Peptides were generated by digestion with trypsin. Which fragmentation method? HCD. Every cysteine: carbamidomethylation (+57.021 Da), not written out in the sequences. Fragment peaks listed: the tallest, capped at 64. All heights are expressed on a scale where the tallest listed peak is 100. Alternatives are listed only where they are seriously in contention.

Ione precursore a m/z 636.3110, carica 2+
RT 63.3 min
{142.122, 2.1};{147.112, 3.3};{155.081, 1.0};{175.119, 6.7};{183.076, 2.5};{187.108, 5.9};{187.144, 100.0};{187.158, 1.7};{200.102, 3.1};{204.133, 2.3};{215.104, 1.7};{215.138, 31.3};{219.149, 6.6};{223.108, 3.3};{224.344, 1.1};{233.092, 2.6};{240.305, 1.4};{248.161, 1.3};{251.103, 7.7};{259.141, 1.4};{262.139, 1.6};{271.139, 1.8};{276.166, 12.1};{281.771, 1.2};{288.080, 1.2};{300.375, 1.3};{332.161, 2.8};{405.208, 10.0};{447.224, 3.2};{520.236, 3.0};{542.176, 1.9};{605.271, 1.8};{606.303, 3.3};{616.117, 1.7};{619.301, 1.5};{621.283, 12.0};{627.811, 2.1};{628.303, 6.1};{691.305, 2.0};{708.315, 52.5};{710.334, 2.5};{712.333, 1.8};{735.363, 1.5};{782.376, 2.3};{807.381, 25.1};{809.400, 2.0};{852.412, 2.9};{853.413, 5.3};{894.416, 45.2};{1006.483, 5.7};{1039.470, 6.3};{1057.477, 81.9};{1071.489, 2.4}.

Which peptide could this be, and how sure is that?
TIYSVSTDETR
Assignment confidence: almost certain, 99%

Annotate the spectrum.
175.119 → y1
187.108 → int. SV
187.144 → a2
215.138 → b2
223.108 → int. YS-CO
233.092 → int. YS-H2O
251.103 → int. YS
259.141 → y2-NH3
276.166 → y2
405.208 → y3
447.224 → b4-H2O
520.236 → y4
621.283 → y5
708.315 → y6
807.381 → y7
894.416 → y8
1039.470 → y9-H2O
1057.477 → y9

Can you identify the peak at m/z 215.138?
m/z: 215.138 | Ion: b2 | Description: the first 2 residues (TI), charge 1+

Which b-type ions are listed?
b2.